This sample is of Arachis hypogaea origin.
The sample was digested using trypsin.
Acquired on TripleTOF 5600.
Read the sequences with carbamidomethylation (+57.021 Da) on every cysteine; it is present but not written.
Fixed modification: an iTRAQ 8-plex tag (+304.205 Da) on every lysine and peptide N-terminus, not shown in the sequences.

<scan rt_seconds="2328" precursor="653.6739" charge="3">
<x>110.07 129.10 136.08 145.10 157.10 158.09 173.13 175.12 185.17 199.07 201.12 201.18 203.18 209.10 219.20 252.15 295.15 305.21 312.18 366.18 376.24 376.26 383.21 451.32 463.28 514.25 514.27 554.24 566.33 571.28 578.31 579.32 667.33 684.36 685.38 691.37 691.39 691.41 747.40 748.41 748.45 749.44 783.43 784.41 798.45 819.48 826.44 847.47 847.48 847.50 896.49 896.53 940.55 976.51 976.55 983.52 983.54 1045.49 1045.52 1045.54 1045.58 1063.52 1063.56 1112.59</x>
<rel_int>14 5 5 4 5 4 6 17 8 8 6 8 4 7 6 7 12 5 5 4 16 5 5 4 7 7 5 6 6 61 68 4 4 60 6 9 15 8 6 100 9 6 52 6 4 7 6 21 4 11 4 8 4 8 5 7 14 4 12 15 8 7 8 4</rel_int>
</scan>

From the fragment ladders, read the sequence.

Precursor (3+) at m/z 653.6739: neutral mass 1958.000 Da.

y fragments, read from the C-terminus, starting with one water and one proton (19.018):
y1 175.12: +156.10 = R
y2 312.18: +137.06 = H
y3 383.21: +71.03 = A
y4 514.25: +131.04 = M
y5 571.28: +57.03 = G
y6 684.36: +113.08 = L/I
y7 783.43: +99.07 = V
y9 983.54: +200.11 = a mass that would fit L/I + S, or T + V
y10 1112.59: +129.05 = E
Whole peptide (MH+) minus the last y ion: 846.42 = a gap (residues unknown)

b-ion series, N-terminus onward, starting at 1.007 (a proton):
b1 376.24: +375.23 = A with the terminal +304.21
b2 463.28: +87.04 = S
b3 578.31: +115.03 = D
b4 691.39: +113.08 = L/I
b5 748.41: +57.02 = G
b6 847.48: +99.07 = V
b7 976.51: +129.03 = E
b8 1063.56: +87.05 = S

From b 1063.56, y 783.43 and the neutral mass: 113.02 = L/I

Match: ASDLGVESIVIGMAHR, calculated mass 1958.056 Da. The mass differences alone cannot distinguish L from I.

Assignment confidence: confident, 99%
Peak annotations: 175.12 y1+, 312.18 y2+, 383.21 y3+, 514.25 y4+, 571.28 y5+, 684.36 y6+, 783.43 y7+, 983.54 y9+, 1112.59 y10+, 376.24 b1+, 463.28 b2+, 578.31 b3+, 691.39 b4+, 748.41 b5+, 847.48 b6+, 976.51 b7+, 1063.56 b8+, 158.09 y1-NH3+, 295.15 y2-NH3+, 366.18 y3-NH3+, 554.24 y5-NH3+, 667.33 y6-NH3+, 1045.54 b8-H2O+, 129.10 int. GV-CO, 157.10 int. GV, 173.13 int. SI-CO, 201.12 int. SI, 209.10 int. AH, 110.07 imm(H), 305.21 intact tag